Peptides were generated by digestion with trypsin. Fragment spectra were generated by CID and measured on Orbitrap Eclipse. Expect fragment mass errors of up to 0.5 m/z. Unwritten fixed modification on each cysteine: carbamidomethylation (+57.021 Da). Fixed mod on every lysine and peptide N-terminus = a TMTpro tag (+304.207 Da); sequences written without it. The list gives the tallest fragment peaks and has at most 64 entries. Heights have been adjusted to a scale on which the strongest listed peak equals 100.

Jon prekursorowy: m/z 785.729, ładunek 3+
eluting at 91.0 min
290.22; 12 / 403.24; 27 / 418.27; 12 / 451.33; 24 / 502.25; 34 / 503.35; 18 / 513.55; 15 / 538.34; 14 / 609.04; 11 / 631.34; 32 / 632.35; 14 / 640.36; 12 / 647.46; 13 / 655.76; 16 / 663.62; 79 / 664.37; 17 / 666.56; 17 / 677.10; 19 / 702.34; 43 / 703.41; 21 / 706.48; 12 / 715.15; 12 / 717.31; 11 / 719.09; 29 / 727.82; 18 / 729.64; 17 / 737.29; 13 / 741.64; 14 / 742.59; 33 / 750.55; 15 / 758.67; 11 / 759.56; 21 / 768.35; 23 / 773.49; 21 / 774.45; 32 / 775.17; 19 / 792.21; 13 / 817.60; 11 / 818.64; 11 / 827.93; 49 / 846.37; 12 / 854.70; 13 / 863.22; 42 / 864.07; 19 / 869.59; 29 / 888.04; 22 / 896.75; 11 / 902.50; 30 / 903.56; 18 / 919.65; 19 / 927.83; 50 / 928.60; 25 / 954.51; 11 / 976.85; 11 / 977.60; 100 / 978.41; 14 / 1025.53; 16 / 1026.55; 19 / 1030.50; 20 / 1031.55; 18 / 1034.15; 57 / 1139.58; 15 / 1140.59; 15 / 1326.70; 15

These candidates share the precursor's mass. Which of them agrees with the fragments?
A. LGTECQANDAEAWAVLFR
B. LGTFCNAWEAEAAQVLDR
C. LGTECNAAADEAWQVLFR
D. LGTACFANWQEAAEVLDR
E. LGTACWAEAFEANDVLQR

D, which is LGTACFANWQEAAEVLDR. How many b and y ions does each candidate match? 1 for A, 6 for B, 2 for C, 17 for D and 4 for E.

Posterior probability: 0.99
Marked peaks:
290.22 y2
403.24 y3
418.27 b1
502.25 y4
609.04 y10^2
631.34 y5
632.35 y5 iso1
647.46 b4
663.62 b9^2
702.34 y6
703.41 y6 iso1
727.82 b10^2
773.49 y7
775.17 y13^2
792.21 b11^2
863.22 b13^2
902.50 y8
903.56 y8 iso1
927.83 b14^2
954.51 b6
1025.53 b7
1030.50 y9
1139.58 b8